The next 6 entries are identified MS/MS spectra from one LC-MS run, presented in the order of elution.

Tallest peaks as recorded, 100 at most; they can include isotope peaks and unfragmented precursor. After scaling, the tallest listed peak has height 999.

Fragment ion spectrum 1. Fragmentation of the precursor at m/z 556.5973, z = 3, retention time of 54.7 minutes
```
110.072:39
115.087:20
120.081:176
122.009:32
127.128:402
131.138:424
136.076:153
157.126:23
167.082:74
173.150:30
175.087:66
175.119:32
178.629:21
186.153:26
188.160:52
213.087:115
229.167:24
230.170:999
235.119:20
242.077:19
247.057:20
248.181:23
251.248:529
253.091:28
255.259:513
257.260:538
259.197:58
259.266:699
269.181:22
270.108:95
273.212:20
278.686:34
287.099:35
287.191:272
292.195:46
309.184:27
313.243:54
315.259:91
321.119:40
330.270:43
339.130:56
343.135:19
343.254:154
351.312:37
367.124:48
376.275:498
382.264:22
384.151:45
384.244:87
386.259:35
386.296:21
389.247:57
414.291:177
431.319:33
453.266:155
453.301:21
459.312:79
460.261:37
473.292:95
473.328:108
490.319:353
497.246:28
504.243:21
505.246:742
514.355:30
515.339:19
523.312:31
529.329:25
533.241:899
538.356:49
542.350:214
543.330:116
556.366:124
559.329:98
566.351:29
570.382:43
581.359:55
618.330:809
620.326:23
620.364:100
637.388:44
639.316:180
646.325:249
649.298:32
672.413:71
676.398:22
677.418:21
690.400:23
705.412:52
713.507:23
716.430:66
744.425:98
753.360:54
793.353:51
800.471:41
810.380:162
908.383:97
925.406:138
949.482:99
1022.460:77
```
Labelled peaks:
| m/z | ion |
|---|---|
| 127.13 | reporter |
| 131.14 | reporter |
| 230.17 | whole tag |
| 259.20 | a1 |
| 270.11 | int(PDG) |
| 287.10 | int(DGN) |
| 287.19 | b1 |
| 376.28 | y1 |
| 384.15 | int(PDGN) |
| 384.24 | b2 |
| 473.29 | y2-NH3 |
| 490.32 | y2 |
| 505.25 | a3 |
| 533.24 | b3 |
| 618.33 | a4 |
| 639.32 | y3 |
| 646.33 | b4 |
| 753.36 | y4 |
| 793.35 | y5-NH3 |
| 810.38 | y5 |
| 908.38 | y6-NH3 |
| 925.41 | y6 |
| 1022.46 | y7 |
Peptide: [+229.1629]-GPC[+45.9877]IPDGNC[+45.9877]NK[+229.1629]
Posterior probability: 0.90
Neutral mass: 1666.770 Da

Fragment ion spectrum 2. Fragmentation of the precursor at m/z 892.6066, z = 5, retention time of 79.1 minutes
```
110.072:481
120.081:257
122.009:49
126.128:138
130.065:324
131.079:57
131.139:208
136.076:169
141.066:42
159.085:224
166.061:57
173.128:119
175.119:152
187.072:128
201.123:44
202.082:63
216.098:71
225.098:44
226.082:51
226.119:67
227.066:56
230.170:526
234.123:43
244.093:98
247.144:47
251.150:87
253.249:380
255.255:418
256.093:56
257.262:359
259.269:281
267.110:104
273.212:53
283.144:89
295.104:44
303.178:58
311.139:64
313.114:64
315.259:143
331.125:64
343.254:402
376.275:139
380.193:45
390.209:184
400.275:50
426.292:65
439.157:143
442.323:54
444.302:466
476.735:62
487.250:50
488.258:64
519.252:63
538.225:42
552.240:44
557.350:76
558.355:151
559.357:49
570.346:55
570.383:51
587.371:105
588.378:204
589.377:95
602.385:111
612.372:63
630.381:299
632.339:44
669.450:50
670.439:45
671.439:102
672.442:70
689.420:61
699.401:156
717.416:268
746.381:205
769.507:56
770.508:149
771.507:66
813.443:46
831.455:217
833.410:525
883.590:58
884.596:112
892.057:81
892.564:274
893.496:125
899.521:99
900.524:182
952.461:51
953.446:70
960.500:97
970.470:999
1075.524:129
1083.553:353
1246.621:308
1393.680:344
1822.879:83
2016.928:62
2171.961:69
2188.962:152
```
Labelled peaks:
| m/z | ion |
|---|---|
| 110.07 | imm. H |
| 120.08 | imm. F |
| 126.13 | reporter |
| 131.14 | reporter |
| 136.08 | imm. Y |
| 173.13 | int(SL-CO) |
| 175.12 | y1 |
| 187.07 | int(EG) |
| 201.12 | int(SL) |
| 202.08 | int(SN) |
| 216.10 | int(SQ) |
| 225.10 | int(HS) |
| 226.08 | int(NE-H2O) |
| 230.17 | whole tag |
| 244.09 | int(NE) |
| 247.14 | int(VF) |
| 251.15 | int(IH) |
| 267.11 | int(HE) |
| 283.14 | int(FY-CO) |
| 303.18 | y2 |
| 311.14 | int(FY) |
| 313.11 | int(SNE-H2O) |
| 315.26 | a1 |
| 331.13 | int(SNE) |
| 343.25 | b1 |
| 380.19 | int(IHE) |
| 390.21 | y3 |
| 426.29 | b2-H2O |
| 439.16 | int(HEGD) |
| 444.30 | b2 |
| 476.74 | y8-H2O^2 |
| 519.25 | y4 |
| 602.39 | a3 |
| 612.37 | b3-H2O |
| 630.38 | b3 |
| 632.34 | y5 |
| 689.42 | a4 |
| 699.40 | b4-H2O |
| 717.42 | b4 |
| 746.38 | y6 |
| 813.44 | b5-H2O |
| 831.46 | b5 |
| 833.41 | y7 |
| 952.46 | y8-H2O |
| 953.45 | y8-NH3 |
| 960.50 | b6 |
| 970.47 | y8 |
| 1075.52 | b7 |
| 1083.55 | y9 |
| 1246.62 | y10 |
| 1393.68 | y11 |
| 1822.88 | y16 |
| 2016.93 | b16 |
| 2188.96 | b18 |
Peptide: [+229.1629]-LTWSNEDGTGTMDIHEGDVC[+45.9877]SLGEGSVFYIHSNLESQR
Posterior probability: 0.90
Neutral mass: 4457.997 Da

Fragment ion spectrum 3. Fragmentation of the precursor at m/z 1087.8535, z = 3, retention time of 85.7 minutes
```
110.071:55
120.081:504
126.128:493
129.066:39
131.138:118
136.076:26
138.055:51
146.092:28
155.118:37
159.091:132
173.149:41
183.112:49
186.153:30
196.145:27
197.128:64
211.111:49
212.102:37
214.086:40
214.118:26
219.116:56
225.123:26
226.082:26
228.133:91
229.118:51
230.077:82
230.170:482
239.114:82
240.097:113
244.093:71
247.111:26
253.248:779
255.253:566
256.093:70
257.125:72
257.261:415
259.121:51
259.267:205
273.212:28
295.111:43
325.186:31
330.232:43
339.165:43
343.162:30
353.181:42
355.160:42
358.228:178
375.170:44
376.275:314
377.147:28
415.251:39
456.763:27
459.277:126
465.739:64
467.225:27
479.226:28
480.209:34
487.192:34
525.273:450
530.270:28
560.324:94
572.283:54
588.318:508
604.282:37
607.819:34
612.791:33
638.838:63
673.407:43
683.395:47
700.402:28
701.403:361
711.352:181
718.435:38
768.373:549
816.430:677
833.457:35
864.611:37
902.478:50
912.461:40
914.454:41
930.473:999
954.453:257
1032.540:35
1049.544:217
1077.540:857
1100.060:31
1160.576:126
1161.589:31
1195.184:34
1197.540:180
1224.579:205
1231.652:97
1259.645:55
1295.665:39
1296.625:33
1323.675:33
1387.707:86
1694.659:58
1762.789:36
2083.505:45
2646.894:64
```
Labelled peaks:
| m/z | ion |
|---|---|
| 120.08 | imm. F |
| 126.13 | reporter |
| 131.14 | reporter |
| 159.09 | imm. W |
| 214.12 | int(VN) |
| 219.12 | int(M[+15.9949]V-CO) |
| 226.08 | int(NE-H2O) |
| 228.13 | int(VQ) |
| 229.12 | int(ID) |
| 230.08 | int(DN) |
| 230.17 | whole tag |
| 244.09 | int(NE) |
| 247.11 | int(M[+15.9949]V) |
| 257.13 | int(QQ) |
| 295.11 | int(FM[+15.9949]) |
| 330.23 | a1 |
| 343.16 | int(IDN) |
| 358.23 | b1 |
| 375.17 | int(M[+15.9949]VQ) |
| 376.28 | y1 |
| 377.15 | int(DNF) |
| 459.28 | b2 |
| 487.19 | int(NEWG) |
| 525.27 | y2 |
| 560.32 | a3 |
| 588.32 | b3 |
| 673.41 | a4 |
| 683.40 | b4-H2O |
| 701.40 | b4 |
| 711.35 | y3 |
| 768.37 | y4 |
| 816.43 | b5 |
| 902.48 | a6 |
| 912.46 | b6-H2O |
| 930.47 | b6 |
| 954.45 | y5 |
| 1049.54 | a7 |
| 1077.54 | b7 |
| 1160.58 | b8-CH4SO |
| 1161.59 | b8-CH4SO iso1 |
| 1197.54 | y7 |
| 1224.58 | b8 |
| 1259.65 | b9-CH4SO |
| 1387.71 | b10-CH4SO |
Peptide: [+229.1629]-QTEIDNFM[+15.9949]VQQLDGTVNEWGWC[+45.9877]K[+229.1629]
Posterior probability: 0.90
Neutral mass: 3260.539 Da

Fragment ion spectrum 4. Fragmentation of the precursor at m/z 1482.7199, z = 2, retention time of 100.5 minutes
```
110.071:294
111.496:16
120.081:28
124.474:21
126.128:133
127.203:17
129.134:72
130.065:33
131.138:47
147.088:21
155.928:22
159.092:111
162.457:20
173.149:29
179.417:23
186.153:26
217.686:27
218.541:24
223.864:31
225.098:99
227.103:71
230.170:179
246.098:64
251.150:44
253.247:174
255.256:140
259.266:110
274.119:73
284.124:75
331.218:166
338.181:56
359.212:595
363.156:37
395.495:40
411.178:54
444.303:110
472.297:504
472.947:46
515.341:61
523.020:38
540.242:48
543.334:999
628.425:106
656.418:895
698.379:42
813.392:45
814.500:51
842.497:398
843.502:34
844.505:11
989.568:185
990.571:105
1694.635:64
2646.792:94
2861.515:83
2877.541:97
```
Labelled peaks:
| m/z | ion |
|---|---|
| 110.07 | imm. H |
| 120.08 | imm. F |
| 126.13 | reporter |
| 129.13 | reporter |
| 131.14 | reporter |
| 159.09 | imm. W |
| 225.10 | int(HS) |
| 227.10 | int(PE) |
| 230.17 | whole tag |
| 251.15 | int(LH) |
| 274.12 | int(SW) |
| 284.12 | int(PEG) |
| 331.22 | a1 |
| 338.18 | int(SLH) |
| 359.21 | b1 |
| 411.18 | int(HSW) |
| 444.30 | a2 |
| 472.30 | b2 |
| 515.34 | a3 |
| 540.24 | int(PEGAAN) |
| 543.33 | b3 |
| 628.43 | a4 |
| 656.42 | b4 |
| 814.50 | a5 |
| 842.50 | b5 |
| 843.50 | b5 iso1 |
| 844.51 | b5 iso2 |
| 989.57 | b6 |
| 990.57 | b6 iso1 |
Peptide: [+229.1629]-EIALWFPEGAANWESSLHSWIYE
Posterior probability: 0.90
Explained intensity: 80%; Neutral mass: 2963.425 Da

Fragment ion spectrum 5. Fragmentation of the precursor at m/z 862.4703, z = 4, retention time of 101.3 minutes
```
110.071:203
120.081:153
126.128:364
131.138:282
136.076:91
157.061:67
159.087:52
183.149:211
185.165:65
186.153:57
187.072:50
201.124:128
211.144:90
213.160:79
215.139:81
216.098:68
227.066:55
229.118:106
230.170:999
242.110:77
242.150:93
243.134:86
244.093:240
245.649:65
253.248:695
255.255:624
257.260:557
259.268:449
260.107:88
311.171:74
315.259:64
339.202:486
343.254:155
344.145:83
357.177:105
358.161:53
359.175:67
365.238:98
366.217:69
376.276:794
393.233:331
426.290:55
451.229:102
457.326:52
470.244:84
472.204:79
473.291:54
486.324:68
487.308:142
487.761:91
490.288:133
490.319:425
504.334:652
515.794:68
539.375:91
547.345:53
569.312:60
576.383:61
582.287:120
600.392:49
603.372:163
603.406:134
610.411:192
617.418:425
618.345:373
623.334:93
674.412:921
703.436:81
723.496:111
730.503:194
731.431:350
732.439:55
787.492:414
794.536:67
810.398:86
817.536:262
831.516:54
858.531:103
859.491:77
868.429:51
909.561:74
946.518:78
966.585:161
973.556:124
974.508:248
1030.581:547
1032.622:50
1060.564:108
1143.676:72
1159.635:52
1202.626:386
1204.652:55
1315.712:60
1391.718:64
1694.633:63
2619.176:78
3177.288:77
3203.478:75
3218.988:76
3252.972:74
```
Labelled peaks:
| m/z | ion |
|---|---|
| 126.13 | reporter |
| 131.14 | reporter |
| 230.17 | whole tag |
| 244.09 | int(ADG) |
| 315.26 | a1 |
| 339.20 | int(PIQ) |
| 343.25 | b1 |
| 357.18 | int(IADG) |
| 358.16 | int(LED) |
| 359.18 | int(QMV) |
| 376.28 | y1 |
| 426.29 | b2-CH4SO |
| 470.24 | int(PIQM) |
| 486.32 | y2-H2O |
| 487.31 | y2-NH3 |
| 490.29 | b2 |
| 504.33 | y2 |
| 539.38 | b3-CH4SO |
| 569.31 | int(PIQMV) |
| 600.39 | y3-NH3 |
| 603.37 | b3 |
| 610.41 | b4-CH4SO |
| 617.42 | y3 |
| 623.33 | y9-NH3^2 |
| 674.41 | b4 |
| 723.50 | b5-CH4SO |
| 730.50 | y4 |
| 787.49 | b5 |
| 794.54 | b6-CH4SO |
| 817.54 | y5 |
| 858.53 | b6 |
| 909.56 | b7-CH4SO |
| 966.59 | b8-CH4SO |
| 973.56 | b7 |
| 1030.58 | b8 |
| 1032.62 | y7 |
| 1143.68 | b9 |
| 1391.72 | y10 |
Peptide: [+229.1629]-IM[+15.9949]LAIADGLGSSPIQMVLEDDSQSLLQK[+229.1629]
Posterior probability: 0.99
Explained intensity: 51%; Neutral mass: 3445.852 Da

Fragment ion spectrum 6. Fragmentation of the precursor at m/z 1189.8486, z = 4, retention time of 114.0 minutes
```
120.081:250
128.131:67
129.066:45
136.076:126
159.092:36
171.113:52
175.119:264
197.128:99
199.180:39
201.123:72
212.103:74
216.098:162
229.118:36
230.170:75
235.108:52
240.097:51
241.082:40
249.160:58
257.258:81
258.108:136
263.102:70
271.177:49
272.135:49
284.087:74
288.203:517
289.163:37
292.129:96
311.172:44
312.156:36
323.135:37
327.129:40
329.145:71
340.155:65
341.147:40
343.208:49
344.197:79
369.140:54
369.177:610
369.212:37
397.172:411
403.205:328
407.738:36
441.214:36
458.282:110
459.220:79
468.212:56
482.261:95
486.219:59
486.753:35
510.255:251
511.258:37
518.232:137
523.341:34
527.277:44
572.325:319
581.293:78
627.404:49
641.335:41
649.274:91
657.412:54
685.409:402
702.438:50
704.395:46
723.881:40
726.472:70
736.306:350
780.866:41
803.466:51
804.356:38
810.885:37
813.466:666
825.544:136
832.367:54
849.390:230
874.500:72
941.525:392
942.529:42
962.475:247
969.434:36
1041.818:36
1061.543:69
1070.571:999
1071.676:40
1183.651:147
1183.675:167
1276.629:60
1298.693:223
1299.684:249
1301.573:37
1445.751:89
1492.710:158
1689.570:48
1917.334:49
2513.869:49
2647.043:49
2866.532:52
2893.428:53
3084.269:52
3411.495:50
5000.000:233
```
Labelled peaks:
| m/z | ion |
|---|---|
| 120.08 | imm. F |
| 128.13 | reporter |
| 136.08 | imm. Y |
| 175.12 | y1 |
| 201.12 | int(LS) |
| 216.10 | int(SQ) |
| 229.12 | int(ID) |
| 230.17 | whole tag |
| 235.11 | int(DF-CO) |
| 240.10 | int(QE-H2O) |
| 258.11 | int(QE) |
| 263.10 | int(DF) |
| 272.14 | y2-NH3 |
| 289.16 | y2 |
| 292.13 | int(YQ) |
| 329.15 | int(QAE) |
| 403.21 | y3 |
| 458.28 | b2 |
| 486.22 | int(QEID) |
| 518.23 | y4 |
| 572.33 | b3 |
| 649.27 | y5 |
| 657.41 | a4 |
| 685.41 | b4 |
| 736.31 | y6 |
| 813.47 | b5 |
| 832.37 | y7-NH3 |
| 849.39 | y7 |
| 941.53 | b6 |
| 942.53 | b6 iso1 |
| 962.48 | y8 |
| 1061.54 | y9 |
| 1070.57 | b7 |
| 1183.65 | b8 |
| 1276.63 | y11 |
| 1298.69 | b9 |
| 1445.75 | b10 |
| 1492.71 | y13 |
Peptide: [+229.1629]-LDNLQQEIDFLTALYQAELSQMQTQISETNVILSMDNNR
Posterior probability: 0.99
Explained intensity: 56%; Neutral mass: 4755.365 Da

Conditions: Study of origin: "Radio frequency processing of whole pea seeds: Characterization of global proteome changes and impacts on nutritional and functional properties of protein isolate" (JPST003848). This one is from Lathyrus oleraceus subsp. oleraceus. Recorded for this sample: material: seed protein isolate. Enzymatic digestion was performed using trypsin. MS/MS acquired on Q Exactive.